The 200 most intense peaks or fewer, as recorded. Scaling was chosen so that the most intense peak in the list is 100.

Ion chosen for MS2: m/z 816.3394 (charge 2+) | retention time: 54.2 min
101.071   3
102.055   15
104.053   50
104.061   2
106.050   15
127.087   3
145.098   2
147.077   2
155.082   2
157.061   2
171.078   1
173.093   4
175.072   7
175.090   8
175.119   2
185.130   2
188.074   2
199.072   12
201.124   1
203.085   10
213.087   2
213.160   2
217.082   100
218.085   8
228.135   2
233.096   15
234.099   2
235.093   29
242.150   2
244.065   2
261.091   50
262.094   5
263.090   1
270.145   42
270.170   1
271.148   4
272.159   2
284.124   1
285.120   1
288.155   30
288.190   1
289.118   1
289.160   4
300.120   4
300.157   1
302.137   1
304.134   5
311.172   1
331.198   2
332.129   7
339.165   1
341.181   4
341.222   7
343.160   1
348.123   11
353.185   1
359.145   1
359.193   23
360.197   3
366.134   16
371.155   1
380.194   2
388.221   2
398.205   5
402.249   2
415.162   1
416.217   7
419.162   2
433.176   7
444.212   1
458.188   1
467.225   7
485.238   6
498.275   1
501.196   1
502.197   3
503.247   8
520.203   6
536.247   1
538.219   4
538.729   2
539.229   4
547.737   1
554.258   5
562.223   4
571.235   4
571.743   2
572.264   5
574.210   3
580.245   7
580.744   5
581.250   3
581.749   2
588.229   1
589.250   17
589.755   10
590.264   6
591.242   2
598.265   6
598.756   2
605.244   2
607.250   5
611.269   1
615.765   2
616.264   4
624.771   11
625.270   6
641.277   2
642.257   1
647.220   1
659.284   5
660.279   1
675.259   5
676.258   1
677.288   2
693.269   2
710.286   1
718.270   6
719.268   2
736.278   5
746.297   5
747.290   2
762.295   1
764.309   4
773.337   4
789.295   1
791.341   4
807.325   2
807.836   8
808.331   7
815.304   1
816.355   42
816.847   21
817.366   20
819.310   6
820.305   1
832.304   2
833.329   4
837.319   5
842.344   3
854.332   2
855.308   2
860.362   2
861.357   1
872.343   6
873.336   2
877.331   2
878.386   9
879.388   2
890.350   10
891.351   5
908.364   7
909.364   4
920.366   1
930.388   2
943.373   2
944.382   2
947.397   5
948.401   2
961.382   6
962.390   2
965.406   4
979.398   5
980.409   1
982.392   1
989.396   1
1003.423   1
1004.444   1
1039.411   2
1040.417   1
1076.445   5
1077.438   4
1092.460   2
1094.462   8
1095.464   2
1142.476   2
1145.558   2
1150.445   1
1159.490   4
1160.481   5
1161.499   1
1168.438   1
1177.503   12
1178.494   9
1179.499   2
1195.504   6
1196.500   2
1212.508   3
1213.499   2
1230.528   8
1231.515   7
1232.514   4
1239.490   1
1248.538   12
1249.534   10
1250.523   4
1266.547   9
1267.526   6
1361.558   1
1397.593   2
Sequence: SSLAGSSSNSSETAMES (0.99)
Modified residues: none
Precursor error: +0.9 ppm
Share of listed intensity explained: 54%
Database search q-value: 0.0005
Termini: one end was not made by the enzyme
What each peak is:
- 102.055: immonium E
- 104.053: immonium M
- 106.050: y1
- 145.098: internal-TA-CO
- 147.077: a2
- 155.082: internal-TA-H2O
- 157.061: b2-H2O
- 173.093: internal-TA
- 175.072: b2
- 175.090: internal-AM-CO
- 185.130: internal-LA
- 201.124: internal-SL
- 203.085: internal-AM
- 217.082: y2-H2O
- 218.085: y2-H2O isotope
- 233.096: internal-ME-CO
- 234.099: internal-ME-CO isotope
- 235.093: y2
- 242.150: internal-LAG
- 261.091: internal-ME
- 262.094: internal-ME isotope
- 270.145: b3-H2O
- 271.148: b3-H2O isotope
- 272.159: internal-SLA
- 284.124: internal-ETA-H2O
- 288.155: b3
- 289.160: b3 isotope
- 302.137: internal-ETA
- 304.134: internal-TAM
- 331.198: a4
- 332.129: internal-AME
- 341.181: b4-H2O
- 348.123: y3-H2O
- 359.193: b4
- 360.197: b4 isotope
- 366.134: y3
- 388.221: a5
- 398.205: b5-H2O
- 416.217: b5
- 419.162: y4-H2O
- 433.176: internal-ETAM
- 485.238: b6-H2O
- 503.247: b6
- 520.203: y5-H2O
- 538.219: y5
- 572.264: b7-H2O
- 736.278: y7-H2O
- 773.337: b9-H2O
- 878.386: b10
- 879.388: b10 isotope
- 1076.445: b12-H2O
- 1094.462: b12
- 1095.464: b12 isotope
- 1177.503: b13-H2O
- 1195.504: b13
- 1196.500: b13 isotope
- 1248.538: b14-H2O
- 1249.534: b14-H2O isotope
- 1266.547: b14
- 1397.593: b15

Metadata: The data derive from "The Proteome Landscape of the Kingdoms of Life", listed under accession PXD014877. Sample details: organism: Gallus gallus; fraction: high-pH fraction 7. enzyme=trypsin. MS2 spectra: HCD, acquired on Q Exactive.